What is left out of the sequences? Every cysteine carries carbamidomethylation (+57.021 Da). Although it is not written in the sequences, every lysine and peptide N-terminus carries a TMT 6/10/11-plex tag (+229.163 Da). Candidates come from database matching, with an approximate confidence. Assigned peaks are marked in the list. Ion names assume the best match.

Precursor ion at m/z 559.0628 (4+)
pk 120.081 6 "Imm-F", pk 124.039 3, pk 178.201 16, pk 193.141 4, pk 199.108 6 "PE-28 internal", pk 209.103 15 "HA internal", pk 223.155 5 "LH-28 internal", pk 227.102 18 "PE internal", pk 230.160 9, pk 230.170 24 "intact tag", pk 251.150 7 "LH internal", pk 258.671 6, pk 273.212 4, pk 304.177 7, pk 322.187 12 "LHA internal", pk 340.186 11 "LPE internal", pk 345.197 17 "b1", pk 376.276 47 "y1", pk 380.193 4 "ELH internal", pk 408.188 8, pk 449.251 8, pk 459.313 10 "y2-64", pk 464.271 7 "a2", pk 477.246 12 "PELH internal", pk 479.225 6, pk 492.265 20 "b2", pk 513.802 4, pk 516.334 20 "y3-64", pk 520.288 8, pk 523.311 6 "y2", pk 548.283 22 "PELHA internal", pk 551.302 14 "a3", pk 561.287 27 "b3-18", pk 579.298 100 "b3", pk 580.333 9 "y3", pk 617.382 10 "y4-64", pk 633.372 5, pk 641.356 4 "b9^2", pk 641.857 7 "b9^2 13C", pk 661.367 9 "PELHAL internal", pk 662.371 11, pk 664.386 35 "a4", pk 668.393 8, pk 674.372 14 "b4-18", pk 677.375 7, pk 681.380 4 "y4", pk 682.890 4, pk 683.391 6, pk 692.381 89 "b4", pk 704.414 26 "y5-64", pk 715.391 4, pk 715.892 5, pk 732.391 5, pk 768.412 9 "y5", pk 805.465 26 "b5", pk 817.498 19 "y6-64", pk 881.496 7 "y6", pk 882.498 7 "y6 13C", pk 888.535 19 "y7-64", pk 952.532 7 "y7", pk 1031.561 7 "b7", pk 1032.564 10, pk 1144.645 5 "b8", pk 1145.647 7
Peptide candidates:
  DFSLLPELHALSTGM(ox)K (confidence 99%)
Mods: oxidation on M15
Formula: C95[13C]8H167N21[15N]2O29S
Precursor error: -0.4 ppm
Explained intensity: 82%
Cleavages seen: 14 of 15
Source protein: Peroxisomal acyl-coenzyme A oxidase 2 (Acox2, Q9QXD1)
Protein positions: 379-394
Measured neutral mass: 2232.222 Da

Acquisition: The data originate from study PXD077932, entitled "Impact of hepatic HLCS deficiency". Organism of origin: Mus musculus. Sample conditions: run type: fraction series; material: liver; genotype: Hlcs floxed; time: 24 h fasted; tmt mix: eGFP-injected control and iCre-injected Hlcs liver knockout; fraction: 11. Proteins were digested with trypsin. Measured on Orbitrap Fusion Lumos (HCD).